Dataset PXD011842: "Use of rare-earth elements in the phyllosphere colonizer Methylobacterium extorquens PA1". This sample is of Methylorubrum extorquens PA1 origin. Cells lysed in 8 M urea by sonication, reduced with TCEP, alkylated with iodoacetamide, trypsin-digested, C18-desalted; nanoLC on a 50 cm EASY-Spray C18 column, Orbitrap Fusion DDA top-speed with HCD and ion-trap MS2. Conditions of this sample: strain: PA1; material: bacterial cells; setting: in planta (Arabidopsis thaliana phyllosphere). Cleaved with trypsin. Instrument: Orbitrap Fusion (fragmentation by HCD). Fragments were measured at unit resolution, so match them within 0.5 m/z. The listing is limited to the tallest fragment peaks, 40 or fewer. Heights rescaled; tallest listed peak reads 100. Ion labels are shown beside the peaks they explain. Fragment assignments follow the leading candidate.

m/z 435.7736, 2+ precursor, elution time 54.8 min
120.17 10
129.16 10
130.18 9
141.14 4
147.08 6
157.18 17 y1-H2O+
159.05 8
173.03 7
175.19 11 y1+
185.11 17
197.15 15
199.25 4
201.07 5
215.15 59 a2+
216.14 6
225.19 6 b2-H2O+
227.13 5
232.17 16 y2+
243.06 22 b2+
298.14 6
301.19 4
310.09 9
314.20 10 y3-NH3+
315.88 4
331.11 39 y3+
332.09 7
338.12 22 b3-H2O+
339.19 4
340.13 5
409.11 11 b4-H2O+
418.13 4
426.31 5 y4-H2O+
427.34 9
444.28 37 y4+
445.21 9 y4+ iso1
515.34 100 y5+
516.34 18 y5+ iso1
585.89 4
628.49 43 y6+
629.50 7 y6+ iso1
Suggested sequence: ELIAIVGR
Probability: 98%
Chemical formula: C39H71N11O11
Mass error: -0.9 ppm
Explained intensity: 73%
Backbone bonds with an ion: 6 of 7
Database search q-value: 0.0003
Order not shown by the fragments: E1-L2